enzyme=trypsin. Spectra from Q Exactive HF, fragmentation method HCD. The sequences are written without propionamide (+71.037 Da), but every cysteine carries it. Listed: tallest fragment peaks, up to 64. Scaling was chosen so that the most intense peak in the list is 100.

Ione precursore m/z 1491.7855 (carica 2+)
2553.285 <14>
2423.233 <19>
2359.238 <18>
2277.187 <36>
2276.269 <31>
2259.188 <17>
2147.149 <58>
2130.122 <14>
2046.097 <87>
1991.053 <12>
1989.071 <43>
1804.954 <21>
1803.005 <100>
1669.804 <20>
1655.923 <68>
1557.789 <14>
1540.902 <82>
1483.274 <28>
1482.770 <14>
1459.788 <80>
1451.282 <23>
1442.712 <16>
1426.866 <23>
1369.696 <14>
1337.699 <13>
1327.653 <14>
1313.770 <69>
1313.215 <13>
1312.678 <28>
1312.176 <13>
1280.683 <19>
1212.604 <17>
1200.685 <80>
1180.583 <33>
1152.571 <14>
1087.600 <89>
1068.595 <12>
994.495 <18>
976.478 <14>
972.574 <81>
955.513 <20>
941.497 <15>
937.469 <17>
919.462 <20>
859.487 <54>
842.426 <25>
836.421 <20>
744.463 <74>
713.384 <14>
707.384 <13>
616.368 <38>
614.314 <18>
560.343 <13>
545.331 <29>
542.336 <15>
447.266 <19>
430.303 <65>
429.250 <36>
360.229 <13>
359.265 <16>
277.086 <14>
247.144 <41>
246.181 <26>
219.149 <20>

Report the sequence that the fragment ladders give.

Taking the precursor at m/z 1491.7855 with its charge of 2+, we get a neutral mass of 2981.556 Da.

y ions in order from the C-terminus, measured from water plus a proton (19.018):
y2 246.181: +227.163 = a gap that fits K + V (order open)
y3 359.265: +113.084 = L/I
y4 430.303: +71.038 = A
y5 545.331: +115.028 = D
y6 616.368: +71.037 = A
y7 744.463: +128.095 = K
y8 859.487: +115.024 = D
y9 972.574: +113.087 = L/I
y10 1087.600: +115.026 = D
y11 1200.685: +113.085 = L/I
y12 1313.770: +113.085 = L/I
y13 1426.866: +113.096 = L/I
y14 1540.902: +114.036 = N
y15 1655.923: +115.021 = D
y16 1803.005: +147.082 = F
y17 1989.071: +186.066 = W
y18 2046.097: +57.026 = G
y19 2147.149: +101.052 = T
y21 2423.233: +276.084 = a gap that fits E + M(+15.99) (order open)
Step from the final y ion to the whole peptide (MH+): 559.33 = unidentified residues

b ladder, starting at 1.007 for a proton, read from the N-terminus:
b2 247.144: +246.137 = a gap that fits F + V (order open)
b3 360.229: +113.085 = L/I
b4 447.266: +87.037 = S
b5 560.343: +113.077 = L/I
b6 707.384: +147.041 = M(+15.99)
b7 836.421: +129.037 = E
b8 937.469: +101.048 = T
b9 994.495: +57.026 = G
b10 1180.583: +186.088 = W
b11 1327.653: +147.070 = F
b? 1669.804: +342.151 = unidentified residues
b? 2553.285: +883.481 = unidentified residues

Putting the steps together: (246.137 Da)LSLM[Oxidation]ETGWFDNLLLDLDKADAL(227.163 Da). This is not a full sequence. Read L as L or I.

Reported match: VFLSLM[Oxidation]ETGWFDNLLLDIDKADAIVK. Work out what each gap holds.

VF weighs 246.137, for the gap of 246.137.
VK weighs 227.163, for the gap of 227.163.
Its calculated mass is 2981.546 Da, and the precursor gives 2981.556.

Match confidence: 99%
Peak assignments: 1803.01 [y16], 1087.60 [y10], 2046.10 [y18], 1540.90 [y14], 972.57 [y9], 1200.69 [y11], 1459.79 [precursor-CH4SO²⁺], 744.46 [y7], 1313.77 [y12], 1655.92 [y15], 430.30 [y4], 2147.15 [y19], 859.49 [y8], 1989.07 [y17], 247.14 [b2], 616.37 [y6], 429.25 [b4-H2O], 1180.58 [b10], 545.33 [y5], 1312.68 [y23²⁺ isotope], 1483.27 [precursor-NH3²⁺], 246.18 [y2], 1426.87 [y13], 219.15 [a2], 919.46 [b8-H2O], 836.42 [b7], 1669.80 [b14], 447.27 [b4], 2423.23 [y21], 994.50 [b9], 2359.24 [y21-CH4SO], 937.47 [b8], 2259.19 [y20-NH3], 359.27 [y3], 542.34 [b5-H2O], 976.48 [b9-H2O], 1327.65 [b11], 1152.57 [a10], 2130.12 [y19-NH3], 2553.29 [b22], 277.09 [M[Oxidation]E internal], 1482.77 [precursor-H2O²⁺], 707.38 [b6], 360.23 [b3], 1312.18 [y23²⁺], 560.34 [b5]